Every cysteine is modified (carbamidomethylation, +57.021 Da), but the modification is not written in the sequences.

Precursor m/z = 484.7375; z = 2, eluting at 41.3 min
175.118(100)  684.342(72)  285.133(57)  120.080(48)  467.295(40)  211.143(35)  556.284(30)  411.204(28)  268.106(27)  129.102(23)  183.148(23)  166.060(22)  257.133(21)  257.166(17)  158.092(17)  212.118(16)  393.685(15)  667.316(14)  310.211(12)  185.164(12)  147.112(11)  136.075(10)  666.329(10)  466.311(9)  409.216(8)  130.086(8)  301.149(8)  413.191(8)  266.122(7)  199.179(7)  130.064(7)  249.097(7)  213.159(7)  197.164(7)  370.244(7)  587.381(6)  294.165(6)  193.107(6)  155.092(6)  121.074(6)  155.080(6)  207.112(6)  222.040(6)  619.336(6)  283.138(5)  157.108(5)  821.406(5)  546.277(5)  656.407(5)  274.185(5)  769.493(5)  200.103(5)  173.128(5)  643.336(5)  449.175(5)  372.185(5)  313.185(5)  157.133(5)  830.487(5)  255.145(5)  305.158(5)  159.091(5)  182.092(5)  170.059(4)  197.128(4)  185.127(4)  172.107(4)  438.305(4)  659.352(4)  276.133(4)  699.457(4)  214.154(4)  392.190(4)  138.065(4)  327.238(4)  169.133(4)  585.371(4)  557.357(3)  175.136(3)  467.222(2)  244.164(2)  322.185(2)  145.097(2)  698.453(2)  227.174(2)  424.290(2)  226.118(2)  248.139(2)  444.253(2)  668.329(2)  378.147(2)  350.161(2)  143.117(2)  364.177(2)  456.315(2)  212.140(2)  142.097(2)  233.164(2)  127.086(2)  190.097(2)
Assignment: FHQFSFR, probability 99%
Molecular formula: C47H61N13O10
Precursor error: -6.2 ppm
Bond coverage: 6 of 6
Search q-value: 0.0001
Observed mass: 967.460 Da
Order not fixed by the main ion series: none
Matched peaks:
y_1 +R 175.118
y_2 +F 322.185
y_3 +S 409.216
y_4 +F 556.284
y_5 +Q 684.342
y_6 +H 821.406
y_6²⁺ 411.204
b_2 +FH 285.133
b_3 +Q 413.191
y_1-H2O 157.108
y_1-NH3 158.092
y_2-NH3 305.158
y_3-NH3 392.190
y_5-H2O 666.329
y_5-NH3 667.316
int. QF-CO 248.139
int. HQ 266.122
int. QF 276.133
imm(F) 120.080

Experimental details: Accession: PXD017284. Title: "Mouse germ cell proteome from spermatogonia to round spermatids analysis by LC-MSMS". The sample originates from Mus musculus. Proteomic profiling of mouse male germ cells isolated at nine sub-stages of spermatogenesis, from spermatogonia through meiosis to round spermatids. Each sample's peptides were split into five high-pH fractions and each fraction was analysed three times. Peptides were generated by digestion with trypsin. Note that the data were acquired on Q Exactive HF with HCD fragmentation.